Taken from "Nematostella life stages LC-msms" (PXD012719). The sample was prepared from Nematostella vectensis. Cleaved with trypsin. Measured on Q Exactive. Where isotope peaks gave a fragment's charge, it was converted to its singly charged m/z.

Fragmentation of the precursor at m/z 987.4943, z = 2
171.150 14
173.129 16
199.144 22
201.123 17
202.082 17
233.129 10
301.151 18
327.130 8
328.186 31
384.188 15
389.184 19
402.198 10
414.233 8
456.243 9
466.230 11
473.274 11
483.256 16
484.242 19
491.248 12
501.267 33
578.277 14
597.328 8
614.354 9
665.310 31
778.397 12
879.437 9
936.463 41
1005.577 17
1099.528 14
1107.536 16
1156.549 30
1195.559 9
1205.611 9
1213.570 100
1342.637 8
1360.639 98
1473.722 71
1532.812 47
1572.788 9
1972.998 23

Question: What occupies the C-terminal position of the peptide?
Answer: That is lysine (K).

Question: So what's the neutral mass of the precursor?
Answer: First m/z − 1.00728, then × 2: 1972.974 Da.

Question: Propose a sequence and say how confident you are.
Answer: SLSNVLFGGYGTLSSGTGEK (very strong)

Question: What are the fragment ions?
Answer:
- 491.248: y5
- 578.277: y6
- 665.310: y7
- 778.397: y8
- 879.437: y9
- 936.463: y10
- 1099.528: y11
- 1156.549: y12
- 1213.570: y13
- 1360.639: y14
- 1473.722: y15
- 1572.788: y16
- 201.123: b2
- 402.198: b4
- 501.267: b5
- 614.354: b6
- 1195.559: y13-18
- 1342.637: y14-18
- 384.188: b4-18
- 483.256: b5-18
- 484.242: b5-17
- 597.328: b6-17
- 173.129: a2
- 473.274: a5
- 202.082: internal-SN
- 301.151: internal-SNV
- 414.233: internal-LSNV

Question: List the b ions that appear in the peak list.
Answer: b2, b4, b5 and b6.

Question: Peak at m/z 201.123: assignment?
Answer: The annotation at m/z 201.123 is b2, which stands for the first 2 residues (SL), charge 1+.

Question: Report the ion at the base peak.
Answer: The peak at m/z 1213.570 is y13: the last 13 residues (GGYGTLSSGTGEK), charge 1+.